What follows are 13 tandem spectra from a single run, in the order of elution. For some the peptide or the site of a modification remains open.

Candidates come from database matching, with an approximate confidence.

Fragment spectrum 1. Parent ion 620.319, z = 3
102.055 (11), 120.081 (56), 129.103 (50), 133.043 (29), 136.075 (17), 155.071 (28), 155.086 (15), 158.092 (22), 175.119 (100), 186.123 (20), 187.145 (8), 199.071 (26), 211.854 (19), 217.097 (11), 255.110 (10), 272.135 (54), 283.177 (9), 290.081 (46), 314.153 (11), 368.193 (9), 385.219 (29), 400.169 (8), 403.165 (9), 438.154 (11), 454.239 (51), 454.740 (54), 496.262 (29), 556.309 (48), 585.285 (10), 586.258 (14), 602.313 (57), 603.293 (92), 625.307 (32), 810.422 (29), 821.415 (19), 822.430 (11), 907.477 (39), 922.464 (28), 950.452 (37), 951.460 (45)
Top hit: EYRGTLTEPGKESPHR via the M+2 peak
Probability correct: 0.90
Next best: n/a
PTMs: none
Monoisotopic mass: 1855.9177 Da
Organism: Clostridioides difficile
Neutral mass: 1857.935 Da (M+2 peak)
Fragment annotation:
- y1, 175.119
- y8++ isotope, 454.740
- y8++, 454.239
- b8 isotope, 951.460
- y8, 907.477
- b8, 950.452
- y5, 625.307
- y7, 810.422
- y4, 496.262
- a8, 922.464
- y1-NH3, 158.092
- b7, 821.415
- imm(Y), 136.075
- a1, 102.055
- internal-PGK, 283.177
- y6-H2O++, 368.193

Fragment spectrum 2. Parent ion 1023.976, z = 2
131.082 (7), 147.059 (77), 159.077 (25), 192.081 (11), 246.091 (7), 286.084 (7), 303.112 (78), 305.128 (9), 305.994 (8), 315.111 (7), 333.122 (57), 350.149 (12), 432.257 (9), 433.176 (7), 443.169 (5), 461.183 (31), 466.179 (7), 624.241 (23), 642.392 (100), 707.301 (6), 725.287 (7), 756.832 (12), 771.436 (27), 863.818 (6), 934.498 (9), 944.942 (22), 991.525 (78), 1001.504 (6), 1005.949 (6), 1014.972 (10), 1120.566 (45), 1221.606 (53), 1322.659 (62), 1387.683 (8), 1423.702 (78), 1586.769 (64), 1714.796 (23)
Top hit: no peptide assigned
Neutral mass: 2045.937 Da

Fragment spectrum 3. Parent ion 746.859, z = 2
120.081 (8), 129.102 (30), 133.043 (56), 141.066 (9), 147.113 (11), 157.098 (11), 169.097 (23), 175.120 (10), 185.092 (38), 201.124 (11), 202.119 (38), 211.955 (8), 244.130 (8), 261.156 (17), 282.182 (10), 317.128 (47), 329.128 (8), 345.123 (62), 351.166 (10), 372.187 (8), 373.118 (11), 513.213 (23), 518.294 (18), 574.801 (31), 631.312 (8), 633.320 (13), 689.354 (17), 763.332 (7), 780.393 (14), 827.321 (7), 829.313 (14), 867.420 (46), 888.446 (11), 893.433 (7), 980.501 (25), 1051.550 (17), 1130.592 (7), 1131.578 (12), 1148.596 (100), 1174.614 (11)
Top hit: [+26.0157]-TGC[+57.0215]PALSFDKENK
Probability correct: 0.90
Next best: n/a
PTMs: an acetaldehyde adduct on the N-terminus and carbamidomethylation on C3
Monoisotopic mass: 1491.7028 Da
Organism: Clostridioides difficile
Neutral mass: 1491.703 Da
Fragment annotation:
- y10, 1148.596
- b3, 345.123
- imm(C(cam)), 133.043
- a3, 317.128
- y7, 867.420
- b2, 185.092
- y10++, 574.801
- y1-H2O, 129.102
- y8, 980.501
- internal-PA, 169.097
- b5, 513.213
- y4, 518.294
- y9, 1051.550
- y2, 261.156
- y6, 780.393
- y5, 633.320
- y10-NH3, 1131.578
- a2, 157.098
- internal-LS, 201.124
- y1, 147.113
- internal-PAL, 282.182
- imm(F), 120.081
- y2-NH3, 244.130
- internal-C[+57.0215]PA, 329.128
- internal-PALSFD, 631.312
- y3-H2O, 372.187
- y10-H2O, 1130.592

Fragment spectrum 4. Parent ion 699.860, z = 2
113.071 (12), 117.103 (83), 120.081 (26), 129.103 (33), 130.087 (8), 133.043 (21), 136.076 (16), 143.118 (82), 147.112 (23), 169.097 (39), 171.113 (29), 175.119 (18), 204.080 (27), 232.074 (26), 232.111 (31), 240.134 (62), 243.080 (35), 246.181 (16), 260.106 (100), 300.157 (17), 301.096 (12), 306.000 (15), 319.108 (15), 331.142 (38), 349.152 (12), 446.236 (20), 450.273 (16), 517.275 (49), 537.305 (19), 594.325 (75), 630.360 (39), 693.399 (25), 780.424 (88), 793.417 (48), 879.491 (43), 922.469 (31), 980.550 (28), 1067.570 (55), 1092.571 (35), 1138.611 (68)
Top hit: VC[+57.0215]ASTVSVGSGFVK via the M+1 peak
Probability correct: 0.99
Next best: n/a
PTMs: carbamidomethylation on C2
Monoisotopic mass: 1396.7021 Da
Neutral mass: 1397.705 Da (M+1 peak)
Fragment annotation:
- b2, 260.106
- y8, 780.424
- y6, 594.325
- y12, 1138.611
- y11, 1067.570
- y9, 879.491
- b3, 331.142
- y1-H2O, 129.103
- a2, 232.111
- y10, 980.550
- internal-C[+57.0215]A-CO, 204.080
- imm(F), 120.081
- internal-C[+57.0215]A, 232.074
- y7, 693.399
- y1, 147.112
- imm(C(cam)), 133.043
- y5, 537.305
- y2, 246.181
- y4, 450.273
- internal-C[+57.0215]AS, 319.108
- internal-GSGF, 349.152
- internal-C[+57.0215]AS-H2O, 301.096
- y1-NH3, 130.087

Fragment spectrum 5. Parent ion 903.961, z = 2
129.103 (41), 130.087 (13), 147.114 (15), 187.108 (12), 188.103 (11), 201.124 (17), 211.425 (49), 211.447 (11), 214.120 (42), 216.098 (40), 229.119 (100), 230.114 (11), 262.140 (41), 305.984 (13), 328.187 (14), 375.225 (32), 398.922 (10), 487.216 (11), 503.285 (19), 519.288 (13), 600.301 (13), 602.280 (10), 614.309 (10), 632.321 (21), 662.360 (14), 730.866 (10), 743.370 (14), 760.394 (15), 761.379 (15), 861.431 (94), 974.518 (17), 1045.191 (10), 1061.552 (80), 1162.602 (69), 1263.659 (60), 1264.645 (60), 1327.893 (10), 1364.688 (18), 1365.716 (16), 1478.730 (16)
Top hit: LDVNTTTSLTQEQIDK via the M+1 peak
Probability correct: 0.99
Next best: n/a
PTMs: none
Monoisotopic mass: 1804.9054 Da
Organism: Clostridioides difficile
Neutral mass: 1805.907 Da (M+1 peak)
Fragment annotation:
- b2, 229.119
- y7, 861.431
- y9, 1061.552
- y10, 1162.602
- y11, 1263.659
- internal-VN, 214.120
- y1-H2O, 129.103
- y2, 262.140
- internal-NT, 216.098
- y3, 375.225
- y5, 632.321
- y4, 503.285
- y12, 1364.688
- y8, 974.518
- a2, 201.124
- y13, 1478.730
- y1, 147.114
- y6, 760.394
- b3, 328.187
- y6-NH3, 743.370
- y1-NH3, 130.087
- internal-TQ, 230.114
- internal-NT-CO, 188.103
- internal-TQEQ, 487.216
- y13-H2O++, 730.866
- y5-H2O, 614.309

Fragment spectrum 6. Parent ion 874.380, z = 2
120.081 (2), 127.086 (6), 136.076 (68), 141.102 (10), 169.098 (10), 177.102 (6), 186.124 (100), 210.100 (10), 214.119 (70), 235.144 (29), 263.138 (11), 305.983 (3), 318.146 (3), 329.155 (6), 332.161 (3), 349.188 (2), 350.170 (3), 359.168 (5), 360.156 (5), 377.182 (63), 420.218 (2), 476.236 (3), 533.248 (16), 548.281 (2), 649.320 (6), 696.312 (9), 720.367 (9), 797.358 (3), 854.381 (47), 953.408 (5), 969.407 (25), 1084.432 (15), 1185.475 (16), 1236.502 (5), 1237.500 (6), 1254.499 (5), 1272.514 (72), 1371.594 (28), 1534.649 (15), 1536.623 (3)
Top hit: NVYVSTDDGTYGFN[-17.0265]GR
Probability correct: 0.70
Next best: n/a
Neutral mass: 1746.745 Da
Fragment annotation:
- a2, 186.124
- b2, 214.119
- imm(Y), 136.076
- b3, 377.182
- y8, 854.381
- internal-VY-CO, 235.144
- y13, 1371.594
- y9, 969.407
- y11, 1185.475
- y5, 533.248
- y10, 1084.432
- y14, 1534.649
- internal-VY, 263.138
- y6, 696.312
- y3, 329.155
- b3-H2O, 359.168
- b3-NH3, 360.156
- y12-H2O, 1254.499
- internal-YVS-H2O, 332.161
- y7, 797.358
- internal-YVS, 350.170
- a3, 349.188
- imm(F), 120.081

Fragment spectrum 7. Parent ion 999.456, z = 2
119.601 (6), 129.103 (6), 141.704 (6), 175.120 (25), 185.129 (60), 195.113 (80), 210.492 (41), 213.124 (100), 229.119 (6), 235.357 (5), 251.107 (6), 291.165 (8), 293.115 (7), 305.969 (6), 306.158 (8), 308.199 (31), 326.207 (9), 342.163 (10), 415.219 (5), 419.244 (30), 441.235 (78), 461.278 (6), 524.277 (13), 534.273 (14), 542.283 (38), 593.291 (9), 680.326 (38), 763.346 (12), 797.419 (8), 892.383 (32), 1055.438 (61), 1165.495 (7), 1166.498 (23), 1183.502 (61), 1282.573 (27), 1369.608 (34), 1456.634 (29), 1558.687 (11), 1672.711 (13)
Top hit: [+26.0157]-VSIDTSSVQYENDDLMR
Probability correct: 0.90
Next best: n/a
PTMs: an acetaldehyde adduct on the N-terminus
Monoisotopic mass: 1996.9048 Da
Organism: Clostridioides difficile
Neutral mass: 1996.897 Da
Fragment annotation:
- b2, 213.124
- b2-H2O, 195.113
- b4, 441.235
- y8, 1055.438
- y9, 1183.502
- a2, 185.129
- b5, 542.283
- y11, 1369.608
- y7, 892.383
- b3-H2O, 308.199
- y3, 419.244
- y12, 1456.634
- y10, 1282.573
- y1, 175.120
- y4, 534.273
- b5-H2O, 524.277
- y14, 1672.711
- y6, 763.346
- b3, 326.207
- y2, 306.158
- y9-H2O, 1165.495
- internal-YE, 293.115
- internal-ID, 229.119

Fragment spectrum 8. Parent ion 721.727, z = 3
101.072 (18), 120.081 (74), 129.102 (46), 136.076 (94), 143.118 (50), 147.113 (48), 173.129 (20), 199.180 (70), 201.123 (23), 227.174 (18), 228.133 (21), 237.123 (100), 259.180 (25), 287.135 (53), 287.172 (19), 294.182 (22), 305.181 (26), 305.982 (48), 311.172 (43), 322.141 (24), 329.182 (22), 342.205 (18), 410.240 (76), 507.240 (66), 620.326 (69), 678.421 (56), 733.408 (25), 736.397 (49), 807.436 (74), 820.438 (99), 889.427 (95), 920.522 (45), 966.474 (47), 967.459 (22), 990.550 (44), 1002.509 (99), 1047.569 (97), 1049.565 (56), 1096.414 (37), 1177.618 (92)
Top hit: SGVSDKDTVIIGGISLISDGTK via the M+1 peak
Probability correct: 0.90
Next best: n/a
PTMs: none
Monoisotopic mass: 2161.1478 Da
Organism: Clostridioides difficile
Neutral mass: 2162.159 Da (M+1 peak)
Fragment annotation:
- y8, 820.438
- b10, 1002.509
- y11, 1047.569
- b9, 889.427
- y6, 620.326
- y5, 507.240
- y1, 147.113
- y1-H2O, 129.102
- y10, 990.550
- y3, 305.181
- y7, 733.408
- internal-IGG, 228.133
- y3-H2O, 287.172

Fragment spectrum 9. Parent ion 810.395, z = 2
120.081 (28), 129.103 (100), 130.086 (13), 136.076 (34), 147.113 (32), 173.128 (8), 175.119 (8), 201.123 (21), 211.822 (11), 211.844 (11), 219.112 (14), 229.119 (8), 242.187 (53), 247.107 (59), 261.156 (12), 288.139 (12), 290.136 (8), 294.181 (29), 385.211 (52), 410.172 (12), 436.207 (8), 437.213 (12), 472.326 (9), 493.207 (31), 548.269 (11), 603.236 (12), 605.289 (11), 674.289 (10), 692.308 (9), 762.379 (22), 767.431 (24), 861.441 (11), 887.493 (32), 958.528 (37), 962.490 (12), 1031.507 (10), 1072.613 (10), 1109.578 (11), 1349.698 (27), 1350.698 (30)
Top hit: [+26.0157]-YGYTFTVGMGAEAVK
Probability correct: 0.85
Next best: n/a
PTMs: an acetaldehyde adduct on the N-terminus
Monoisotopic mass: 1618.7701 Da
Organism: Clostridioides difficile
Neutral mass: 1618.775 Da
Fragment annotation:
- y1-H2O, 129.103
- b2, 247.107
- imm(Y), 136.076
- y1, 147.113
- b4-H2O, 493.207
- imm(F), 120.081
- y8, 762.379
- a2, 219.112
- y1-NH3, 130.086
- b3, 410.172
- y10, 962.490
- internal-VGM, 288.139
- y9, 861.441
- y11, 1109.578

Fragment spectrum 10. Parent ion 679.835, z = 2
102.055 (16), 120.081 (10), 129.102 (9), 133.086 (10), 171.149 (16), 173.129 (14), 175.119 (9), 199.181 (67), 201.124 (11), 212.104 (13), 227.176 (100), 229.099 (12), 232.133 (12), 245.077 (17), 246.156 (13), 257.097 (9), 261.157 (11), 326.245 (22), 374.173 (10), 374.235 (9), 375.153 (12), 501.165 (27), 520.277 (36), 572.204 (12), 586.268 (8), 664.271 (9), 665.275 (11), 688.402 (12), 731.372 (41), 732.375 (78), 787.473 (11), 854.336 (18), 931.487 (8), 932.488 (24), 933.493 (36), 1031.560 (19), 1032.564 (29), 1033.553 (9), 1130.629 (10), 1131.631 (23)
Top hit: C[+39.9949]IEDAVQSVLNK
Probability correct: 0.40
Next best: n/a
Neutral mass: 1357.655 Da
Fragment annotation:
- b4, 501.165
- imm(E), 102.055
- a2, 229.099
- y6, 688.402
- b5, 572.204
- y7, 787.473
- y2, 261.157
- y1-H2O, 129.102
- b2, 257.097

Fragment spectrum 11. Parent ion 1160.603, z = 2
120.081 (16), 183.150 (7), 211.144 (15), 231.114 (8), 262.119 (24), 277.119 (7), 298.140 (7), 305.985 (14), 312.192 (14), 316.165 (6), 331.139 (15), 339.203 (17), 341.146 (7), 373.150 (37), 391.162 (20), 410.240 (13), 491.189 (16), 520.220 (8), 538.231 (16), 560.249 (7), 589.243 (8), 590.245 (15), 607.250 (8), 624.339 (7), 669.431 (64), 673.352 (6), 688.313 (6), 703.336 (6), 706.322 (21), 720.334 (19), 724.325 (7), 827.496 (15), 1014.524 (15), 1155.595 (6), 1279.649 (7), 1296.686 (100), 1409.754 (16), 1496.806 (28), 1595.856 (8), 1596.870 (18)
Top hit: EFNFSVVSLPNEEGTPLQAIK via the M+1 peak
Probability correct: 0.90
Next best: n/a
PTMs: none
Monoisotopic mass: 2318.1794 Da
Organism: Clostridioides difficile
Neutral mass: 2319.191 Da (M+1 peak)
Fragment annotation:
- y12, 1296.686
- y6, 669.431
- b3-H2O, 373.150
- y14, 1496.806
- internal-FN, 262.119
- b6-H2O, 706.322
- b3, 391.162
- y15 isotope, 1596.870
- internal-PLQ, 339.203
- y13, 1409.754
- imm(F), 120.081
- b4, 538.231
- y8, 827.496
- internal-LP, 211.144
- internal-TPL, 312.192
- internal-PLQA, 410.240
- b5-H2O, 607.250
- y15, 1595.856
- b4-H2O, 520.220
- y12-NH3, 1279.649
- internal-PNE, 341.146
- b2, 277.119
- internal-LP-CO, 183.150
- b6, 724.325

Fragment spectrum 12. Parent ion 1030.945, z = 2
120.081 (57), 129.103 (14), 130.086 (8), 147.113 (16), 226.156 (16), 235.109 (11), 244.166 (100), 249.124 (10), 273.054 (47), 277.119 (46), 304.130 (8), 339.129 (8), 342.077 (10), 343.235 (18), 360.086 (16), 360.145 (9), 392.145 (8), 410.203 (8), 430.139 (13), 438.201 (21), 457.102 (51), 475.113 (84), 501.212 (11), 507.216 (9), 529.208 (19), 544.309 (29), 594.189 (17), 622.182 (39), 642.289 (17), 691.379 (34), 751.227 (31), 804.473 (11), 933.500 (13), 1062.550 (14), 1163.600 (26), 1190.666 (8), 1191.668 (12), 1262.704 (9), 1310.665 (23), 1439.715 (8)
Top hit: C[+39.9949]ESDFEFTEEIFGGSVPK
Probability correct: 0.75
Next best: n/a
Neutral mass: 2059.875 Da
Fragment annotation:
- y2, 244.166
- b4, 475.113
- imm(F), 120.081
- b4-H2O, 457.102
- b2, 273.054
- internal-FE, 277.119
- b5, 622.182
- y7, 691.379
- b6, 751.227
- y6, 544.309
- y11, 1163.600
- y12, 1310.665
- y3, 343.235
- a5, 594.189
- y1, 147.113
- y2-H2O, 226.156
- b3, 360.086
- y10, 1062.550
- y1-H2O, 129.103
- y9, 933.500
- b3-H2O, 342.077
- internal-FT, 249.124
- y1-NH3, 130.086
- internal-DFE, 392.145
- y13, 1439.715

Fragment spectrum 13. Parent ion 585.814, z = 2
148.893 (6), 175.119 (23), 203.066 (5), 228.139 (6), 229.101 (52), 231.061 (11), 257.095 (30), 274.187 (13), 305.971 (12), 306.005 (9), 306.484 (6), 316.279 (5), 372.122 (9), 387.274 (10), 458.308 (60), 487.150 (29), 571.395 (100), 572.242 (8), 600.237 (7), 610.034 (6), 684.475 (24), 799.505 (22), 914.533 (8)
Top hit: C[+39.9949]IDDIIAIVR
Probability correct: 0.75
Next best: n/a
Neutral mass: 1169.613 Da
Fragment annotation:
- y5, 571.395
- y4, 458.308
- a2, 229.101
- b2, 257.095
- b4, 487.150
- y6, 684.475
- y1, 175.119
- y7, 799.505
- y2, 274.187
- internal-DD, 231.061
- y3, 387.274
- b3, 372.122
- y8, 914.533
- a5, 572.242
- b5, 600.237
- internal-DD-CO, 203.066

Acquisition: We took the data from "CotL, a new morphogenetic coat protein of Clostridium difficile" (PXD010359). Organism of origin: Clostridioides difficile 630. Sample conditions: strain: 630; material: spores; extract: total spore proteins, urea 8 M. Digested with trypsin. The fragmentation method was HCD, and the measurements were made on Q Exactive HF.